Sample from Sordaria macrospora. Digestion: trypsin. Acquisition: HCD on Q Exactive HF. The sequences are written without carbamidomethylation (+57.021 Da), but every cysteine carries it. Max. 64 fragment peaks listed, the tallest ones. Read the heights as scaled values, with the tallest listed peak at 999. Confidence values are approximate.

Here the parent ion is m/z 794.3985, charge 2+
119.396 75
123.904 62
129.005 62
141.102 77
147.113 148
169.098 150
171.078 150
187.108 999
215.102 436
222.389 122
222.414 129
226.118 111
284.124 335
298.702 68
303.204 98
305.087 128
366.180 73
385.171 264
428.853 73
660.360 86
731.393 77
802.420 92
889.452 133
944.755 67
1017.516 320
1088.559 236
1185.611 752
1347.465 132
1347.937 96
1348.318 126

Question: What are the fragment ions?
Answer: a2 (187.108), y13 (1185.611), b2 (215.102), b3-H2O (284.124), y11 (1017.516), b4-H2O (385.171), y12 (1088.559), internal-PA (169.098), y1 (147.113), y9 (889.452), internal-PAG (226.118), y3 (303.204), y8 (802.420), y6 (660.360), y7 (731.393), internal-PA-CO (141.102)

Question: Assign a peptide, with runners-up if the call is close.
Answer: DVSTPAGASAAEEVGVK (99%)

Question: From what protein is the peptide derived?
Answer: Cytosolic Fe-S cluster assembly factor CFD1 (SMACR_03158, A0A8S8ZU34), residues 257 to 273.

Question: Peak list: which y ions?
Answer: y1, y3, y6, y7, y8, y9, y11, y12 and y13.